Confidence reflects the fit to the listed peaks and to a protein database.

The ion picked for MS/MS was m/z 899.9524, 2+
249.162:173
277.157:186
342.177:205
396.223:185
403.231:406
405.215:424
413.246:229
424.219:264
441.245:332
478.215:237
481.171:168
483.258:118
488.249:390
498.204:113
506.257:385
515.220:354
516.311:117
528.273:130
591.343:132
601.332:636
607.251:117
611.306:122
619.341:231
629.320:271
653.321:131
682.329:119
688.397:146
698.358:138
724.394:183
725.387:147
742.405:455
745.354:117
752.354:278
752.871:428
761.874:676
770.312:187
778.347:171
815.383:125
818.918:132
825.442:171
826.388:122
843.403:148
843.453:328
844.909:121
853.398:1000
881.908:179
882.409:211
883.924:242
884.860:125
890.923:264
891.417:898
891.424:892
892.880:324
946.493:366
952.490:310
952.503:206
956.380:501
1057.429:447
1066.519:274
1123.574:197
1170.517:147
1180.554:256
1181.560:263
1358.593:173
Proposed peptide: YIQTINNVTADDIYR
Match probability: 99%
Monoisotopic mass: 1797.8897 Da
Mass error: +0.3 ppm
Explained intensity: 42%
Cleavages seen: 7 of 14
Residues whose order the peaks leave open: Y1-I2, N7-V8, A10-R15
Fragment assignments:
249.162:173 "a_2"
277.157:186 "b_2"
342.177:205 "internal-INN"
396.223:185 "none"
403.231:406 "none"
405.215:424 "b_3"
413.246:229 "none"
424.219:264 "none"
441.245:332 "internal-INNV"
478.215:237 "none"
481.171:168 "none"
483.258:118 "none"
488.249:390 "b_4-H2O"
498.204:113 "none"
506.257:385 "b_4"
515.220:354 "none"
516.311:117 "none"
528.273:130 "none"
591.343:132 "none"
601.332:636 "b_5-H2O"
607.251:117 "none"
611.306:122 "none"
619.341:231 "b_5"
629.320:271 "none"
653.321:131 "none"
682.329:119 "none"
688.397:146 "none"
698.358:138 "none"
724.394:183 "none"
725.387:147 "none"
742.405:455 "none"
745.354:117 "none"
752.354:278 "y_6"
752.871:428 "y_13-H2O++"
761.874:676 "y_13++"
770.312:187 "none"
778.347:171 "none"
815.383:125 "none"
818.918:132 "none"
825.442:171 "none"
826.388:122 "none"
843.403:148 "none"
843.453:328 "none"
844.909:121 "none"
853.398:1000 "y_7"
881.908:179 "none"
882.409:211 "none"
883.924:242 "none"
884.860:125 "none"
890.923:264 "none"
891.417:898 "none"
891.424:892 "prec-NH3++"
892.880:324 "none"
946.493:366 "b_8"
952.490:310 "none"
952.503:206 "none"
956.380:501 "none"
1057.429:447 "none"
1066.519:274 "y_9"
1123.574:197 "none"
1170.517:147 "none"
1180.554:256 "y_10"
1181.560:263 "y_10 iso1"
1358.593:173 "none"
Looks chimeric with: NQSNAYGNYTTAILDR [z=2] - y_3 403.231, b_5 515.220, y_4 516.311, y_6 688.397, y_8 952.503, y_10 1123.574

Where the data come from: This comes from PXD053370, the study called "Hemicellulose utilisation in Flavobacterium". The sample was prepared from Flavobacterium sp. F52. Protein cleavage by trypsin. Acquisition was done on Orbitrap Fusion.